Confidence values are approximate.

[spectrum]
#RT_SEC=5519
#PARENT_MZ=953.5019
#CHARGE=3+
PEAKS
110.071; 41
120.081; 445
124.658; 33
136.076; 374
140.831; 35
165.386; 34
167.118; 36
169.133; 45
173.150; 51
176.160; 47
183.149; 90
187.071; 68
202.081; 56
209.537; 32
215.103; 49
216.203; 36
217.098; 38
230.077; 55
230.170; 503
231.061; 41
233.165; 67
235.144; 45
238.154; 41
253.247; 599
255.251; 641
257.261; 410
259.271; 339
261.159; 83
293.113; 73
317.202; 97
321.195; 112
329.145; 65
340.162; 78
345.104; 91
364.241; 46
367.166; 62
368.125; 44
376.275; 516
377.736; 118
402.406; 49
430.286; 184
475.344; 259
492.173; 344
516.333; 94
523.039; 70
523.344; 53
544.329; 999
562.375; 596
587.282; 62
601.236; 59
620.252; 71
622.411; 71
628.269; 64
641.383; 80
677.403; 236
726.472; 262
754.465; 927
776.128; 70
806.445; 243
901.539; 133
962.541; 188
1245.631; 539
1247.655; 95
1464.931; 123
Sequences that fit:
1) [+229.1629]-SINPIFDNDVYEFLGVEN[+0.9840]SVK[+229.1629] (confidence 99%)
Modified residues: a TMT 6/10/11-plex tag on the N-terminus, deamidation on N18 and a TMT 6/10/11-plex tag on K21
Formula: C125[13C]8H202N26[15N]2O41
Monoisotopic mass: 2857.4791 Da
Error: +1.7 ppm
Protein match: argininosuccinate lyase (KIW84_051596, A0A9D5AG87)
Measured neutral mass: 2857.484 Da
Stretches of unproven order: D7-D9, V10-L14, G15-V16
Interpreted peaks:
120.081  imm. F
136.076  imm. Y
202.081  internal DN-CO
215.103  internal DV
230.077  internal DN
230.170  intact tag
233.165  internal IF-CO
261.159  internal IF
293.113  internal YE
317.202  b1
329.145  internal NDV
345.104  internal DND
376.275  y1
430.286  b2
475.344  y2
492.173  internal FDND
516.333  a3
544.329  b3
562.375  y3
587.282  internal PIFDN
641.383  b4
677.403  y4
726.472  a5
754.465  b5
806.445  y5
901.539  b6
962.541  y7
1245.631  b9

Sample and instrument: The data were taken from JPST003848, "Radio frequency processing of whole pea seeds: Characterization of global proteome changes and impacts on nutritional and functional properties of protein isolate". Species sampled: Lathyrus oleraceus subsp. oleraceus. Recorded for this sample: material: seed protein isolate. Digestion was done with trypsin. Tandem mass spectra were obtained on Q Exactive.